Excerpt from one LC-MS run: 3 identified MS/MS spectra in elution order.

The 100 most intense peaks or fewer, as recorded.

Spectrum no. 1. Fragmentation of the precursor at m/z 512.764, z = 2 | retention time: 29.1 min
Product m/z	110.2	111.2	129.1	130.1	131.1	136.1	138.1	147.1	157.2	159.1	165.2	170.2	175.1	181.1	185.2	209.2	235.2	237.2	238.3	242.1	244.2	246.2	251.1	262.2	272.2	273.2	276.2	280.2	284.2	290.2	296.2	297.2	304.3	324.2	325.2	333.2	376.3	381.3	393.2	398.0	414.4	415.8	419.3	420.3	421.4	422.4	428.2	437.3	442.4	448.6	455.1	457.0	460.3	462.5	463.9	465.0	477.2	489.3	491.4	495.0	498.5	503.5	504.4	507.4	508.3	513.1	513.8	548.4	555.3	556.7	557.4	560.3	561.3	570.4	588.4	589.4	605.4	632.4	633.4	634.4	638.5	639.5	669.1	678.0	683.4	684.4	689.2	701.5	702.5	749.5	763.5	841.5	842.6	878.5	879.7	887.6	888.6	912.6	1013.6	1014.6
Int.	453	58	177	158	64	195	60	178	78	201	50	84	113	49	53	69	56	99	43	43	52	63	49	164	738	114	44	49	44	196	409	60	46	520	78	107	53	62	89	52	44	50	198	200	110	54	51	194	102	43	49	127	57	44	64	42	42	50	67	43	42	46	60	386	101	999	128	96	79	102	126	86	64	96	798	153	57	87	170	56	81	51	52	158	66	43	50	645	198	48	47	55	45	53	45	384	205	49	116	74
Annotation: 147.1 = y1 +K; 276.2 = y2 +E; 333.2 = y3 +G; 420.3 = y4 +S; 491.4 = y5 +A; 246.2 = y5^2+; 588.4 = y6 +P; 701.5 = y7 +L; 887.6 = y8 +W; 324.2 = b2 +HW; 437.3 = b3 +L; 605.4 = b5 +PA; 749.5 = b7 +SG; 878.5 = b8 +E; 129.1 = y1-H2O; 570.4 = y6-H2O; 683.4 = y7-H2O; 419.3 = b3-H2O; 296.2 = a2; 159.1 = Imm-W; 589.4 = y6 isotope; 702.5 = y7 isotope; 888.6 = y8 isotope
Proposed sequence: HWLPASGEK
Reliability: almost certain, 99%
Lower-ranked matches: none found

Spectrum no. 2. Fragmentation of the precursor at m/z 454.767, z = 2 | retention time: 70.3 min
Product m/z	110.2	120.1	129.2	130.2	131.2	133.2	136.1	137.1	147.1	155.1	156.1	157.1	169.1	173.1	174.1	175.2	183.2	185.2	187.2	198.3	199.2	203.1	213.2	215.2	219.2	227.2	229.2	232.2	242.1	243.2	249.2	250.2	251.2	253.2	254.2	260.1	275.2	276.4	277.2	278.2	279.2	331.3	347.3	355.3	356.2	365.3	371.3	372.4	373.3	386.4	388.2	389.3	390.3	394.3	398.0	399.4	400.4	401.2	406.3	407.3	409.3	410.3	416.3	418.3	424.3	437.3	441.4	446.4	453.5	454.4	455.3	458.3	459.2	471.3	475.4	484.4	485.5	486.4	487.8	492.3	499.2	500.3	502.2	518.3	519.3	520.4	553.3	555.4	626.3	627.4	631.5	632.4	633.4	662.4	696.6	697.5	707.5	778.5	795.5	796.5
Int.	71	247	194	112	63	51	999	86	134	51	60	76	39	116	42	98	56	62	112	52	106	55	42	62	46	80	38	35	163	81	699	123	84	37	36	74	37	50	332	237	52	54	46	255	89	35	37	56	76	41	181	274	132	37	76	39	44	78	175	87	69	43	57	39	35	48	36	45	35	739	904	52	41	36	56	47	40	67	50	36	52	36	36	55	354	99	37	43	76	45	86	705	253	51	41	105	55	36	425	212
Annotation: 147.1 = y1 +K; 278.2 = y2 +M; 406.3 = y3 +Q; 519.3 = y4 +L; 632.4 = y5 +L; 795.5 = y6 +Y; 277.2 = b2 +IY; 390.3 = b3 +L; 631.5 = b5 +LQ; 129.2 = y1-H2O; 388.2 = y3-H2O; 389.3 = y3-NH3; 778.5 = y6-NH3; 372.4 = b3-H2O; 249.2 = a2; 136.1 = Imm-Y; 520.4 = y4 isotope; 633.4 = y5 isotope; 796.5 = y6 isotope
Proposed sequence: IYLLQMK
Reliability: almost certain, 99%
Lower-ranked matches: none found

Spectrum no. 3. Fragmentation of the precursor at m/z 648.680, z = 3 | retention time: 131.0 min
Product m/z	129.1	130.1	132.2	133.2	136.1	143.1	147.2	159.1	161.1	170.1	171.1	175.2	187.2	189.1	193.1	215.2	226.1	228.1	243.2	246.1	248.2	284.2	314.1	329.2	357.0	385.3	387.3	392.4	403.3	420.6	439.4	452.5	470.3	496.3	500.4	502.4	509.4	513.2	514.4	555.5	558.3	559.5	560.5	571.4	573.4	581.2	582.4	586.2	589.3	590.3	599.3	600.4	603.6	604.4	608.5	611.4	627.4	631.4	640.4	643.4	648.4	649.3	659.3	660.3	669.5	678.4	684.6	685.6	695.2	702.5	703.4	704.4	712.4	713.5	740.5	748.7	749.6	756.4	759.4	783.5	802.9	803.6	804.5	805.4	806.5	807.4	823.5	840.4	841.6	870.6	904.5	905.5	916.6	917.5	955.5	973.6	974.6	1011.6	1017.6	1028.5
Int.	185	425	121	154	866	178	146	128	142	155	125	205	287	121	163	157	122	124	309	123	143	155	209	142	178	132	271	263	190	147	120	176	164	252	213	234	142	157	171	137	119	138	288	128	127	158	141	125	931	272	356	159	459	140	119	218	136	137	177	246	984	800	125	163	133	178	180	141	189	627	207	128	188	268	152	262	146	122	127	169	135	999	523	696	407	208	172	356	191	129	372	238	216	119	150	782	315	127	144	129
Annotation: 175.2 = y1 +R; 387.3 = y3 +LV; 502.4 = y4 +D; 589.3 = y5 +S; 702.5 = y6 +I; 803.6 = y7 +T; 916.6 = y8 +L; 973.6 = y9 +G; 243.2 = b2 +NQ; 314.1 = b3 +A; 385.3 = b4 +A; 500.4 = b5 +D; 599.3 = b6 +V; 712.4 = b7 +L; 783.5 = b8 +A; 840.4 = b9 +G; 1028.5 = b11 +MG; 678.4 = b14^2+ +LTI; 226.1 = b2-NH3; 215.2 = a2; 590.3 = y5 isotope; 600.4 = b6 isotope; 703.4 = y6 isotope; 804.5 = y7 isotope; 841.6 = b9 isotope; 917.5 = y8 isotope; 974.6 = y9 isotope
Proposed sequence: NQAADVLAGMGLTISDLVR
Reliability: almost certain, 99%
Lower-ranked matches: none found

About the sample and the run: The proteins had been digested by trypsin. How were the spectra acquired? On Orbitrap Fusion, using HCD. Fragment m/z values are accurate only to about 0.5.